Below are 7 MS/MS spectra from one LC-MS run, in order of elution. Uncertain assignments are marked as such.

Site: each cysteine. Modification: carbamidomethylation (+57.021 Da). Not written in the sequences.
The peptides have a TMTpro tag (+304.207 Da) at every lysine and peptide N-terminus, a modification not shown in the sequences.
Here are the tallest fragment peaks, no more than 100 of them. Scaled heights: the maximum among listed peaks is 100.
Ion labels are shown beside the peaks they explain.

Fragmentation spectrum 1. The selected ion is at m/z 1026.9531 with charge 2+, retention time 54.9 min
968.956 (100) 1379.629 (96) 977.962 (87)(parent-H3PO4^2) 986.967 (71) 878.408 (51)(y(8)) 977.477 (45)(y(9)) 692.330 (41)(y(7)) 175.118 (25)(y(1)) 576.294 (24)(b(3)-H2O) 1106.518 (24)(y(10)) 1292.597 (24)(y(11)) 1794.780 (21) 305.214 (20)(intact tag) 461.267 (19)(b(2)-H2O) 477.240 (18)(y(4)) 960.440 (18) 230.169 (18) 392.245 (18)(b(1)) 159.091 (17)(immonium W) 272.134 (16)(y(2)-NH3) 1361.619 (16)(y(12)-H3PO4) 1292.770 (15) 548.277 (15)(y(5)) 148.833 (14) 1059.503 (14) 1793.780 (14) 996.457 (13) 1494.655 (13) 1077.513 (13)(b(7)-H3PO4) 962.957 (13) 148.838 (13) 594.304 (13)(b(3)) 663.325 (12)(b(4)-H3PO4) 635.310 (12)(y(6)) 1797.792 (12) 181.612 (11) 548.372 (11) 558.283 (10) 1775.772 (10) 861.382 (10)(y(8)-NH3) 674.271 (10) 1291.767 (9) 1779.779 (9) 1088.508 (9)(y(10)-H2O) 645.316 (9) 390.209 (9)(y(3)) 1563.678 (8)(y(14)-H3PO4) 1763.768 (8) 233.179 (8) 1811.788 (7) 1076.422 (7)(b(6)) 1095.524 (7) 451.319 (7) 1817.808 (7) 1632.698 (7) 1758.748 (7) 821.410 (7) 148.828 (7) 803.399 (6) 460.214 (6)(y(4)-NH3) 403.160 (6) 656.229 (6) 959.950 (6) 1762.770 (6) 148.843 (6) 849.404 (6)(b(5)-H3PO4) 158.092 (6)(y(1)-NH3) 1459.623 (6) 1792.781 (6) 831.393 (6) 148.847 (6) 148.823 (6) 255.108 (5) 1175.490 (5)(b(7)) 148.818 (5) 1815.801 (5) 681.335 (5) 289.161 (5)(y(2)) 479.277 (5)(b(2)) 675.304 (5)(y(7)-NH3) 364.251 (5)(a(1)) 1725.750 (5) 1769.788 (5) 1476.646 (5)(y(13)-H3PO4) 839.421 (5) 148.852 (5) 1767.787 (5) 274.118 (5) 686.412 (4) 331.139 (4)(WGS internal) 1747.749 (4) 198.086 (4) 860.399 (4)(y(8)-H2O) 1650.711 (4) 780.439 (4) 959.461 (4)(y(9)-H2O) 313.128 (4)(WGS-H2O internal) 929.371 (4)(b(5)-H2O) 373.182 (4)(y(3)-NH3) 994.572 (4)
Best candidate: SSDS(ph)WEVWGSASTNR (likely); else SS(ph)DSWEVWGSASTNR (long shot)
The site of the modification is ambiguous.

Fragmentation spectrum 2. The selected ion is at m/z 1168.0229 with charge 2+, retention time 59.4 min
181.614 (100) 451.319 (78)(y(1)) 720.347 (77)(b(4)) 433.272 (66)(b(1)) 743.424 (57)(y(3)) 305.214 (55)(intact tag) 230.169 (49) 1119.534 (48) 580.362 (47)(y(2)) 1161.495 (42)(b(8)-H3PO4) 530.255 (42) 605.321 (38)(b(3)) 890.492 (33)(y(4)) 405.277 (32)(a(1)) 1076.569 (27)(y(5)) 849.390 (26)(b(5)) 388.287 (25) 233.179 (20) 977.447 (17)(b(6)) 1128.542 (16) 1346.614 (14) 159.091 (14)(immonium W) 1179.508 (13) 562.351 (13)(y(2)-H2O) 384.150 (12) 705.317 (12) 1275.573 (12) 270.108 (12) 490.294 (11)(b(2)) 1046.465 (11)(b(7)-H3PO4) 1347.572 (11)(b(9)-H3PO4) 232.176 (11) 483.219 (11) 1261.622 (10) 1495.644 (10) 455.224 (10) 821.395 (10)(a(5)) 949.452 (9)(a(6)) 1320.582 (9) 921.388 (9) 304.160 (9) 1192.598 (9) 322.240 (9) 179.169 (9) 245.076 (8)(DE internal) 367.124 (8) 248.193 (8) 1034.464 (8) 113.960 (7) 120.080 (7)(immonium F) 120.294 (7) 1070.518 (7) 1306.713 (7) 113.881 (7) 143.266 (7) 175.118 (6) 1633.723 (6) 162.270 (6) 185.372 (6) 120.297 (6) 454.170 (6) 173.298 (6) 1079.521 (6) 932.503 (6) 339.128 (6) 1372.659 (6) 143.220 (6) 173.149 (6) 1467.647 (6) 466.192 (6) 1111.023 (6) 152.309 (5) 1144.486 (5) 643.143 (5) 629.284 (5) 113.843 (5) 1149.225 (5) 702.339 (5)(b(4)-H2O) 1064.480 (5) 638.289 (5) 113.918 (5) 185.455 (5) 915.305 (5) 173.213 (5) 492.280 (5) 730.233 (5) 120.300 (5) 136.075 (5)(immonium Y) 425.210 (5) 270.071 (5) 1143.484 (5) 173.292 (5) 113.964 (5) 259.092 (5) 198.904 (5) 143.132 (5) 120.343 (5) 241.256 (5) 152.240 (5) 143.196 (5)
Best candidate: QGDDEQS(ph)DWFYEK (near certain)

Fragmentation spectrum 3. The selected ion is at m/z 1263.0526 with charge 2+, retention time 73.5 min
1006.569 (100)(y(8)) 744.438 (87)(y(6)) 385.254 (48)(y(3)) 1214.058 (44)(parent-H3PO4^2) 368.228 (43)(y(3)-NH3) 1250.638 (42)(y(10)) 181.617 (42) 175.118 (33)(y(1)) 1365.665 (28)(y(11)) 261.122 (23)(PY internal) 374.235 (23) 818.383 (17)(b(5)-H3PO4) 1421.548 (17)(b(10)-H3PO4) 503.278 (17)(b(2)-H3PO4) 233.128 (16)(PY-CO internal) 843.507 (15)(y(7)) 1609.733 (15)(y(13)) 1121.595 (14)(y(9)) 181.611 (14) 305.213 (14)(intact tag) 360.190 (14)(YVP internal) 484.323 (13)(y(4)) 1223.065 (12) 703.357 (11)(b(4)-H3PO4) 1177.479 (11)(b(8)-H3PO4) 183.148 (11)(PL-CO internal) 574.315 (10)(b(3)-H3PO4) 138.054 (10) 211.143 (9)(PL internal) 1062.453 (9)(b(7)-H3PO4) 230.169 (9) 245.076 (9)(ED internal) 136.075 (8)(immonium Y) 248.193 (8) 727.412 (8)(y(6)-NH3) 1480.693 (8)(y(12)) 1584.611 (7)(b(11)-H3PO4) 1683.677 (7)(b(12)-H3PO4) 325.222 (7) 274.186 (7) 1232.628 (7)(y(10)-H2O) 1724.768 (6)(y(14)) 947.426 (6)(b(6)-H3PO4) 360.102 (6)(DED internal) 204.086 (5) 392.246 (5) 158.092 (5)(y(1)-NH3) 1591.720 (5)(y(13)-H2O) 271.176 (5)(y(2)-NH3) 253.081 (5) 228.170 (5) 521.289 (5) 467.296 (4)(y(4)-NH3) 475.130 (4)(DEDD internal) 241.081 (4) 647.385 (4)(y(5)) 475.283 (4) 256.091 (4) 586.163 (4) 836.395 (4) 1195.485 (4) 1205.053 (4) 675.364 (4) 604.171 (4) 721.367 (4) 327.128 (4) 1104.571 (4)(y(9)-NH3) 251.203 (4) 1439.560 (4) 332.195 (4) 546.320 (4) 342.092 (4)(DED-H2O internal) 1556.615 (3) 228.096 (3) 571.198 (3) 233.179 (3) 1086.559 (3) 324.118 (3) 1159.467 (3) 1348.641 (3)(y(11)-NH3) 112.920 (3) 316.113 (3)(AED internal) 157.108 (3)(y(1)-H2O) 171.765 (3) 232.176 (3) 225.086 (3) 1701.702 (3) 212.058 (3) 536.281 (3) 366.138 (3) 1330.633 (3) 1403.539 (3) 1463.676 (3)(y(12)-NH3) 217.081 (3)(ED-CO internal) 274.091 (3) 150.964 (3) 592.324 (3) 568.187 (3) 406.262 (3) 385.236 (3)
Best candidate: S(ph)EAEDEDDEDYVPYVPLR (near certain)

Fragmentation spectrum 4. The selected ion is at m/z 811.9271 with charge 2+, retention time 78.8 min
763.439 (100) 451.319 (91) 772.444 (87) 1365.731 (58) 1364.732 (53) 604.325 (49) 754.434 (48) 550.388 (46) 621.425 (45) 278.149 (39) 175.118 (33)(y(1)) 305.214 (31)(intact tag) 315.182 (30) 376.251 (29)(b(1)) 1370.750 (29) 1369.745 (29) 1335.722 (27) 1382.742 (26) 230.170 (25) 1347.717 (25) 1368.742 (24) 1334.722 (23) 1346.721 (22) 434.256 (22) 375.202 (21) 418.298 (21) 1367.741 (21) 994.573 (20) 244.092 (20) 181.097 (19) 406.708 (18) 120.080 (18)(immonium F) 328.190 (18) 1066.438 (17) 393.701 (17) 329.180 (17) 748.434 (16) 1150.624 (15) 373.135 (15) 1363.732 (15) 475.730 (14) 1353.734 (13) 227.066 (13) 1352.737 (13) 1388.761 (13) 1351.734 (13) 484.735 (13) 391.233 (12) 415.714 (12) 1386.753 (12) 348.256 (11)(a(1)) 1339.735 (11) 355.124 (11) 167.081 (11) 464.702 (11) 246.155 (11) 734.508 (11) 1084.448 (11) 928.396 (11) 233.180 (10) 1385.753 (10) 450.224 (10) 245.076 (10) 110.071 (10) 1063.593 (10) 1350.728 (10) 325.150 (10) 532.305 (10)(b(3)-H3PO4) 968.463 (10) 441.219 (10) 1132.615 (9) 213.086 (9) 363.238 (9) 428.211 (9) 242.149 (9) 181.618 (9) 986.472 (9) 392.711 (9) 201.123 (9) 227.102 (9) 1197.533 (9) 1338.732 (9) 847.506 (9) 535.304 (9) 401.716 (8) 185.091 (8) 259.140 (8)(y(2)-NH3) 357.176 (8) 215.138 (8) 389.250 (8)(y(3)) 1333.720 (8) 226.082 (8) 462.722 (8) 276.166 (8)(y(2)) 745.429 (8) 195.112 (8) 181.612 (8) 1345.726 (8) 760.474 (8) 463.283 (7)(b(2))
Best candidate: ASS(ph)FSGISILTR (toss-up); else ASSFS(ph)GISILTR (long shot); else ASSFSGIS(ph)ILTR (long shot)
The site of the modification is ambiguous.

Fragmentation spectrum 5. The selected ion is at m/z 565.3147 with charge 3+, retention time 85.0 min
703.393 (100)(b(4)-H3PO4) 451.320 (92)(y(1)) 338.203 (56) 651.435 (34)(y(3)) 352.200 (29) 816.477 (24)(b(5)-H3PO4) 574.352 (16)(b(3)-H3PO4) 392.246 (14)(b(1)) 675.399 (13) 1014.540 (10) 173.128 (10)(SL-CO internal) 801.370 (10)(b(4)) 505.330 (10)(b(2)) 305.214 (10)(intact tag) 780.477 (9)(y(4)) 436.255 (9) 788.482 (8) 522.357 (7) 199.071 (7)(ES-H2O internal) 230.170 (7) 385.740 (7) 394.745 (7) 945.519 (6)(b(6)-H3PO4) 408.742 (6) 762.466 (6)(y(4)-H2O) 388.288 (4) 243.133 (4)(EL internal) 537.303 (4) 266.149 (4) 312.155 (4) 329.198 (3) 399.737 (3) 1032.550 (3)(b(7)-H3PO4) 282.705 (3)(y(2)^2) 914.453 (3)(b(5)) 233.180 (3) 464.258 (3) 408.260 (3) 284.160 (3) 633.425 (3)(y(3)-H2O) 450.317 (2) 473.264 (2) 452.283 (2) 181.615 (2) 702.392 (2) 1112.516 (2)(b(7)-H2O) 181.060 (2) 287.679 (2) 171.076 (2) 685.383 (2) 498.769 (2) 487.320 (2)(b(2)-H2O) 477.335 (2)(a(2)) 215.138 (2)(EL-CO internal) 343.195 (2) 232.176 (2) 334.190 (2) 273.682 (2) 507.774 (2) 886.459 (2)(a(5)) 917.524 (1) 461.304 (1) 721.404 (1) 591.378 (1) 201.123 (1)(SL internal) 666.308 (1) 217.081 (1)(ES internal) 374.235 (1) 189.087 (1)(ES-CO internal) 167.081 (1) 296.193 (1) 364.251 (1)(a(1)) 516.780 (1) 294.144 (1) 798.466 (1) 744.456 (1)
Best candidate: SLS(ph)ELESLK (near certain)

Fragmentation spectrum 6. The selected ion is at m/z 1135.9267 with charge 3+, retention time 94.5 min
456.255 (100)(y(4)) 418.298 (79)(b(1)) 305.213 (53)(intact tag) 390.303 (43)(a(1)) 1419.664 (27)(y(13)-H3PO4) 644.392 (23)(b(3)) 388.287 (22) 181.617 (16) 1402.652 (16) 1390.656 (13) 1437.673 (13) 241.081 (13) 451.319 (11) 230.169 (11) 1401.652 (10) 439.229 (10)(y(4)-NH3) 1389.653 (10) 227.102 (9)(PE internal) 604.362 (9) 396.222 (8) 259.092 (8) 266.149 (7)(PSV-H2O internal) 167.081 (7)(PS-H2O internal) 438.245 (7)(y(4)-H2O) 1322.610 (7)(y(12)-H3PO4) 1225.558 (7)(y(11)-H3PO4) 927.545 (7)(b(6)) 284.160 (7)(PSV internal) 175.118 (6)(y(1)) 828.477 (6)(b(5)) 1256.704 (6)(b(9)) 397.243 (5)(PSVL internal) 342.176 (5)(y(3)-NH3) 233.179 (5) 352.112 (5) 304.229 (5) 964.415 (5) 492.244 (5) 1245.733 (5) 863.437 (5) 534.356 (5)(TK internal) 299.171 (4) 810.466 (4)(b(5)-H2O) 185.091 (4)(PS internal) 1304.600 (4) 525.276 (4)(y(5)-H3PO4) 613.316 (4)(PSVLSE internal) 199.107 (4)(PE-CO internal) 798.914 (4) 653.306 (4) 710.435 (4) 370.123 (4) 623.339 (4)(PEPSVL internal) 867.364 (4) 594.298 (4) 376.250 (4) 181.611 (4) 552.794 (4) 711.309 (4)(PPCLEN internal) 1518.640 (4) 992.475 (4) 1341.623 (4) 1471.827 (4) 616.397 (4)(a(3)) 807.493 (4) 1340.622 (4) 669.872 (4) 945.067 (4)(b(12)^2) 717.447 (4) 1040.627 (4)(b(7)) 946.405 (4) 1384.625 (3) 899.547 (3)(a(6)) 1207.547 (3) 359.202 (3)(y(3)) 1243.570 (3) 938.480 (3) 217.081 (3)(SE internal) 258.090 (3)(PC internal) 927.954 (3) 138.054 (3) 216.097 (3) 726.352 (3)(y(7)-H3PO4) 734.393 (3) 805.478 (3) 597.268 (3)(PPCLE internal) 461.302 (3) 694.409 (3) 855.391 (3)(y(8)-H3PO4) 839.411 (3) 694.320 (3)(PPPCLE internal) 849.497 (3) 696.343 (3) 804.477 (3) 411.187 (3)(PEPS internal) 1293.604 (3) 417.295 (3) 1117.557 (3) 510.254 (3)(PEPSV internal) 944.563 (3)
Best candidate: LPEPSVLSEVTKPPPCLENSS(ph)PPSR (very likely)

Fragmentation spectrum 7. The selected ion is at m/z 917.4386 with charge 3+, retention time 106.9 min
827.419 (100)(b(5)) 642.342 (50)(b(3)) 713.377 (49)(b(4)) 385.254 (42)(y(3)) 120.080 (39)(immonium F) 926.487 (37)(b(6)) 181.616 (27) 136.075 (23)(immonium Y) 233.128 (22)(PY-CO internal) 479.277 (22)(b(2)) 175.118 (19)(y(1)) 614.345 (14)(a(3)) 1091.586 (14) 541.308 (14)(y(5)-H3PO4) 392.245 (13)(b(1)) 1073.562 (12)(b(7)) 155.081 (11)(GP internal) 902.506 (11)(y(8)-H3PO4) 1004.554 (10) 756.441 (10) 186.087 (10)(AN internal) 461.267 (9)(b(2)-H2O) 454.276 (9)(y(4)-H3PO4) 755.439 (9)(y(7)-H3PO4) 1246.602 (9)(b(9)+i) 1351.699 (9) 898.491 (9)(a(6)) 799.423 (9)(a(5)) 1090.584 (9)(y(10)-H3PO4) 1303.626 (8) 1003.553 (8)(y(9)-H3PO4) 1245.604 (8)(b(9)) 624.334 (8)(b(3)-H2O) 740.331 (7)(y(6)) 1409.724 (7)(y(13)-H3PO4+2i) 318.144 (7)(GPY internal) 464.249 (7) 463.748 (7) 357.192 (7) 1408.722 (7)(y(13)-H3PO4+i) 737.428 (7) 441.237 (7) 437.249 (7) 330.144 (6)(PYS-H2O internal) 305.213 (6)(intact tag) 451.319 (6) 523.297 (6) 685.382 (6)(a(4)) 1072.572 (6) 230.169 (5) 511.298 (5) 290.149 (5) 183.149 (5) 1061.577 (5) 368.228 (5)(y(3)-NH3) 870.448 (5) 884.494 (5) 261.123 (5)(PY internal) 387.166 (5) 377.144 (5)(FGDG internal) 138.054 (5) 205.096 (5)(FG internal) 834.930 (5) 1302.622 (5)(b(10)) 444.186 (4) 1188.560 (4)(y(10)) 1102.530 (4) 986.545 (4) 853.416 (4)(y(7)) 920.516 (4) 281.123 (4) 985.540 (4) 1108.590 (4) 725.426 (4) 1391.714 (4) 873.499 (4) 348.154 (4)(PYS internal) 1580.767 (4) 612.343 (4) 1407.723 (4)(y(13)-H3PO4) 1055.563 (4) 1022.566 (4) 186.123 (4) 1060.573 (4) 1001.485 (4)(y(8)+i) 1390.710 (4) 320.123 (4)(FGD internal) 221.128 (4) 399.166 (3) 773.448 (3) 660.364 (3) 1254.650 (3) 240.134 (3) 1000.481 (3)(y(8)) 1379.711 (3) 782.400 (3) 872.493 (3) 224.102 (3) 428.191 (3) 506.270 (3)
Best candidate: SSYANVFGDGPYSTFLTSS(ph)PIR (near certain)

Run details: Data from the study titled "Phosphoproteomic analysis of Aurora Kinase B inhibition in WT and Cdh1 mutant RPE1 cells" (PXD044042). Material from Homo sapiens was analysed. The protein sample was treated with trypsin for digestion. Instrument and fragmentation method: Orbitrap Eclipse, HCD.